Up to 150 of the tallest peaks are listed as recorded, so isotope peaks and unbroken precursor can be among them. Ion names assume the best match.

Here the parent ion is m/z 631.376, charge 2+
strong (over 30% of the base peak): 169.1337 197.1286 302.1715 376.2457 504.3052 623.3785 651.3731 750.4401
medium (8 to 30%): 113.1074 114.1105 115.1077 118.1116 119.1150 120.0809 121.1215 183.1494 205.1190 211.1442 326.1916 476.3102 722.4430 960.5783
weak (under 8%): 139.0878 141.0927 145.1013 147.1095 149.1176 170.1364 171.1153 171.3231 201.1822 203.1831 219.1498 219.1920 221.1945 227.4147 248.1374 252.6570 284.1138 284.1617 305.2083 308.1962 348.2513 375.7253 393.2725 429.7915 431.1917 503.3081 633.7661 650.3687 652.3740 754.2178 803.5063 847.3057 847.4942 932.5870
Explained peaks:
reporter ion	113.1074
reporter ion	114.1105
reporter ion	115.1077
reporter ion	118.1116
reporter ion	119.1150
reporter ion	121.1215
int. VP-CO	169.1337
int. VP-CO isotope	170.1364
int. PL-CO	183.1494
int. VP	197.1286
y2+	205.1190
int. PL	211.1442
y3-H2O+	284.1617
y3+	302.1715
whole tag	305.2083
int. PLP	308.1962
a1+	348.2513
b1+	376.2457
a2+	476.3102
b2+	504.3052
a3+	623.3785
b3+	651.3731
b3+ isotope	652.3740
a4+	722.4430
b4+	750.4401
b5+	847.4942
a6+	932.5870
b6+	960.5783
ID: [+304.2054]-AQFVPLPVS, very strong
Modifications: an iTRAQ 8-plex tag on the N-terminus
Calculated mass: 1260.7385 Da
Measured neutral mass: 1260.737 Da
Termini: one end was not made by the enzyme
Order not fixed by the main ion series: V8-S9

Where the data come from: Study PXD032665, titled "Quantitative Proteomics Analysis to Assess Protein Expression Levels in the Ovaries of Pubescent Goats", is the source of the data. The sample was prepared from Capra hircus. Sample details: strain: Anhui white goat; material: ovary; itraq mix: prepubertal and pubertal ovaries. The protease here was trypsin. Instrument | Q Exactive HF.